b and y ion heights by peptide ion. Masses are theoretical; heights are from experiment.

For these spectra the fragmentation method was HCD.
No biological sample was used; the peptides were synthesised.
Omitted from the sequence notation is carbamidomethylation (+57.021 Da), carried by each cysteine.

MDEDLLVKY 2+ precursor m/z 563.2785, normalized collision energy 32
<peaks>
'182.081' '26' (y(1))
'247.075' '53' (b(2))
'310.176' '100' (y(2))
'376.117' '10' (b(3))
'409.245' '33' (y(3))
'491.144' '21' (b(4))
'522.329' '20' (y(4))
'604.228' '18' (b(5))
'635.413' '16' (y(5))
'717.312' '10' (b(6))
'750.440' '16' (y(6))
'879.482' '36' (y(7))
'994.509' '68' (y(8))
</peaks>

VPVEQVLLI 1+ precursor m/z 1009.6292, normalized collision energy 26
<peaks>
'197.128' '3' (b(2))
'296.197' '2' (b(3))
'425.239' '7' (b(4))
'553.298' '65' (b(5))
'585.397' '3' (y(5))
'652.366' '88' (b(6))
'765.451' '100' (b(7))
'878.535' '70' (b(8))
'910.561' '4' (y(8))
</peaks>

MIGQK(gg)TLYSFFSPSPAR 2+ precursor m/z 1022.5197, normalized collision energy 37
<peaks>
'175.119' '17' (y(1))
'245.132' '24' (b(2))
'302.153' '7' (b(3))
'343.209' '15' (y(3))
'430.212' '6' (b(4))
'527.294' '39' (y(5))
'614.326' '37' (y(6))
'672.350' '2' (b(5))
'761.394' '29' (y(7))
'908.462' '33' (y(8))
'995.495' '92' (y(9))
'1158.558' '96' (y(10))
'1271.642' '66' (y(11))
'1372.690' '100' (y(12))
'1614.798' '23' (b(13))
'1799.907' '8' (y(15))
</peaks>

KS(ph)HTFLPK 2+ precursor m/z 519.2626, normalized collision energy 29
<peaks>
'147.113' '14' (y(1))
'244.166' '100' (y(2))
'296.101' '4' (b(2))
'357.250' '11' (y(3))
'371.716' '9' (y(6) 2+)
'397.683' '3' (b(6) 2+)
'455.215' '8' (y(7) 2+)
'504.318' '6' (y(4))
'605.366' '10' (y(5))
'742.425' '39' (y(6))
'794.360' '7' (b(6))
'909.423' '5' (y(7))
</peaks>

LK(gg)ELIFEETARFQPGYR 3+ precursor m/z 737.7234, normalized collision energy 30
<peaks>
'175.119' '5' (y(1))
'243.140' '4' (b(3) 2+)
'356.229' '5' (b(2))
'485.272' '9' (b(3))
'492.257' '3' (y(4))
'548.288' '5' (y(9) 2+)
'598.356' '2' (b(4))
'612.810' '5' (y(10) 2+)
'620.315' '1' (y(5))
'677.331' '5' (y(11) 2+)
'711.440' '1' (b(5))
'750.865' '35' (y(12) 2+)
'767.383' '2' (y(6))
'807.407' '30' (y(13) 2+)
'863.949' '40' (y(14) 2+)
'928.471' '100' (y(15) 2+)
'1049.539' '14' (y(16) 2+)
</peaks>

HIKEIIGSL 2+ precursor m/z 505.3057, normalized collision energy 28
<peaks>
'110.071' '48' (imm(H))
'132.102' '67' (y(1))
'219.134' '89' (y(2))
'251.150' '68' (b(2))
'276.155' '42' (y(3))
'311.190' '8' (b(5) 2+)
'367.732' '35' (b(6) 2+)
'379.245' '7' (b(3))
'380.234' '1' (y(7) 2+)
'389.239' '21' (y(4))
'396.242' '11' (b(7) 2+)
'439.758' '59' (b(8) 2+)
'502.324' '4' (y(5))
'508.288' '20' (b(4))
'621.372' '76' (b(5))
'631.366' '2' (y(6))
'734.456' '100' (b(6))
'759.461' '65' (y(7))
'791.477' '48' (b(7))
'872.545' '32' (y(8))
'878.509' '27' (b(8))
</peaks>

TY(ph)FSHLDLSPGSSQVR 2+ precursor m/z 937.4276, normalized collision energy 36
<peaks>
'175.119' '32' (y(1))
'345.085' '53' (b(2))
'492.153' '26' (b(3))
'579.185' '9' (b(4))
'716.244' '11' (b(5))
'730.384' '100' (y(7))
'817.416' '79' (y(8))
'829.328' '13' (b(6))
'930.500' '85' (y(9))
'944.355' '36' (b(7))
'1045.527' '99' (y(10))
'1057.439' '8' (b(8))
'1158.611' '68' (y(11))
'1295.670' '10' (y(12))
'1382.702' '13' (y(13))
</peaks>

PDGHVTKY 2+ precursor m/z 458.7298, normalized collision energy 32
<peaks>
'182.081' '78' (y(1))
'213.087' '34' (b(2))
'270.108' '12' (b(3))
'304.145' '8' (b(6) 2+)
'310.176' '46' (y(2))
'324.179' '8' (y(5) 2+)
'352.690' '13' (y(6) 2+)
'368.193' '25' (b(7) 2+)
'407.167' '100' (b(4))
'410.203' '17' (y(7) 2+)
'411.224' '31' (y(3))
'506.236' '67' (b(5))
'607.283' '35' (b(6))
'647.351' '8' (y(5))
'704.373' '25' (y(6))
'735.378' '11' (b(7))
'819.400' '47' (y(7))
</peaks>

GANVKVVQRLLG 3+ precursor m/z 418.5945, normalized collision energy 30
<peaks>
'129.066' '50' (b(2))
'189.123' '8' (y(2))
'235.640' '1' (b(5) 2+)
'243.109' '14' (b(3))
'342.177' '13' (b(4))
'343.221' '2' (y(6) 2+)
'456.803' '68' (y(8) 2+)
'458.309' '23' (y(4))
'470.272' '4' (b(5))
'476.788' '21' (b(9) 2+)
'506.337' '20' (y(9) 2+)
'533.330' '7' (b(10) 2+)
'563.359' '73' (y(10) 2+)
'569.341' '39' (b(6))
'586.367' '69' (y(5))
'598.877' '4' (y(11) 2+)
'668.409' '4' (b(7))
'685.436' '89' (y(6))
'784.504' '100' (y(7))
'912.599' '44' (y(8))
</peaks>

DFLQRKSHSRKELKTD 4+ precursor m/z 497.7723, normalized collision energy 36
<peaks>
'134.045' '21' (y(1))
'263.103' '19' (b(2))
'363.187' '6' (y(3))
'371.872' '3' (y(9) 3+)
'400.883' '2' (y(10) 3+)
'438.240' '2' (b(7) 2+)
'476.271' '5' (y(4))
'488.775' '6' (y(8) 2+)
'495.615' '5' (y(12) 3+)
'506.770' '3' (b(8) 2+)
'538.301' '43' (y(13) 3+)
'542.634' '2' (b(13) 3+)
'557.304' '8' (y(9) 2+)
'575.995' '100' (y(14) 3+)
'585.332' '8' (b(14) 3+)
'600.820' '8' (y(10) 2+)
'619.015' '5' (b(15) 3+)
'625.018' '10' (y(15) 3+)
'628.336' '8' (b(10) 2+)
'664.868' '5' (y(11) 2+)
'733.409' '3' (y(6))
'742.918' '3' (y(12) 2+)
'756.905' '5' (b(12) 2+)
</peaks>